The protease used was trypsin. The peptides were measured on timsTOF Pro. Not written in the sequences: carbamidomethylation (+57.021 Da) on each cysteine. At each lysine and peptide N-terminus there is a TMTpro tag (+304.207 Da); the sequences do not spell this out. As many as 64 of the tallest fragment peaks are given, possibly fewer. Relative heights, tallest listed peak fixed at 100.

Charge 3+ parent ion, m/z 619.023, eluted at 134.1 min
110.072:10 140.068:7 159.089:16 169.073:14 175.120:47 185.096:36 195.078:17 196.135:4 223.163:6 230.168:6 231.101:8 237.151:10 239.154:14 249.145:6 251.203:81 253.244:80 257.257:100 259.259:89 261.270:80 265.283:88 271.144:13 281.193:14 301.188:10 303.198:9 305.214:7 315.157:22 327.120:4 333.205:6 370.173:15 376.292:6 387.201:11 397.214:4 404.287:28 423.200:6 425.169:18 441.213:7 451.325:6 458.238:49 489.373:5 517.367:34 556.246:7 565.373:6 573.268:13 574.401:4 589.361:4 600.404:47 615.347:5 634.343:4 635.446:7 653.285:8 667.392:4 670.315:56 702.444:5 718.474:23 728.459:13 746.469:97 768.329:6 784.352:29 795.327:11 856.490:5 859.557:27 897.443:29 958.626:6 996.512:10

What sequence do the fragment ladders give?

The precursor ion (m/z 619.023, charge 3+) has a neutral mass of 1854.047 Da.

We read the y series from the C-terminus, starting from water plus a proton (19.018):
y1 175.120: +156.102 = R
y3 387.201: +212.081 = possibly D + P (order not shown)
y4 458.238: +71.037 = A
y5 573.268: +115.030 = D
y6 670.315: +97.047 = P
y7 784.352: +114.037 = N
y8 897.443: +113.091 = L/I
y9 996.512: +99.069 = V
Subtract the last y ion from the whole peptide (MH+): 858.54 = unidentified residues

b series, N-terminal end first, starting from the mass of a proton (1.007):
b1 404.287: +403.280 = V with the terminal +304.21
b2 517.367: +113.080 = L/I
b4 746.469: +229.102 = possibly Q + T (order not shown)
b5 859.557: +113.088 = L/I
b6 958.626: +99.069 = V

The steps fix VL[229.102 Da]LVLNPDA[212.081 Da]R, where a mass stands for residues that they leave open. Read L as L or I.

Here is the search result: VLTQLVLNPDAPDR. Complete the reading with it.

TQ accounts for the 229.102 gap (calc. 229.106).
PD accounts for the 212.081 gap (calc. 212.080).
Total: 1854.054 Da calculated, 1854.047 Da from the precursor.

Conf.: 99%
Matched peaks:
  175.120 y1
  185.096 y3-H2O 2+
  305.214 tag ion
  370.173 y3-NH3
  376.292 a1
  387.201 y3
  404.287 b1
  441.213 y4-NH3
  458.238 y4
  489.373 a2
  517.367 b2
  556.246 y5-NH3
  573.268 y5
  600.404 b3-H2O
  653.285 y6-NH3
  670.315 y6
  718.474 a4
  728.459 b4-H2O
  746.469 b4
  784.352 y7
  859.557 b5
  897.443 y8
  958.626 b6
  996.512 y9